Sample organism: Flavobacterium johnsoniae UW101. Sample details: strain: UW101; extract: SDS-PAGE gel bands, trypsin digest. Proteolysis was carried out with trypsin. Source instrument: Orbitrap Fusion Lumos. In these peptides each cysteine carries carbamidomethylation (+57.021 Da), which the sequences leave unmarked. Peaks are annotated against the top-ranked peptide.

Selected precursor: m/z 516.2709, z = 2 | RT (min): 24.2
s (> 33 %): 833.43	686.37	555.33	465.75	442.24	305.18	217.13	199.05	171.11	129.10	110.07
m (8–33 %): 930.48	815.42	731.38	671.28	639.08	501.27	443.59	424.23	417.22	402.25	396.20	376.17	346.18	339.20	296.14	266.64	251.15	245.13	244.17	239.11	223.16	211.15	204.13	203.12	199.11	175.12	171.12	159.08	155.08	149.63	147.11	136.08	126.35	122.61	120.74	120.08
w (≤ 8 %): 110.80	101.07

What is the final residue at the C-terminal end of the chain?
K = lysine.

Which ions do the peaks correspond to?
147.11	y1
204.13	y2
305.18	y3
442.24	y4
555.33	y5
686.37	y6
833.43	y7
417.22	y7^2+
465.75	y8^2+
199.11	b2
346.18	b3
129.10	y1-H2O
424.23	y4-H2O
815.42	y7-H2O
171.11	a2
159.08	int TG
217.13	int PF-CO
223.16	int IH-CO
239.11	int HT
245.13	int PF
251.15	int IH
296.14	int HTG
376.17	int PFM
110.07	Imm-H
120.08	Imm-F

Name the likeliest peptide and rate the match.
TPFMIHTGK 99%

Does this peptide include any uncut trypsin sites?
No, none.

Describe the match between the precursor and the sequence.
Error in ppm: +0.3 (calculated m/z 516.2708).

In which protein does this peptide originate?
Hypothetical lipoprotein (Fjoh_5006, A5F9W8), residues 175 to 183.

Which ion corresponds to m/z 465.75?
m/z 465.75: y8^2+, the last 8 residues (PFMIHTGK), charge 2+.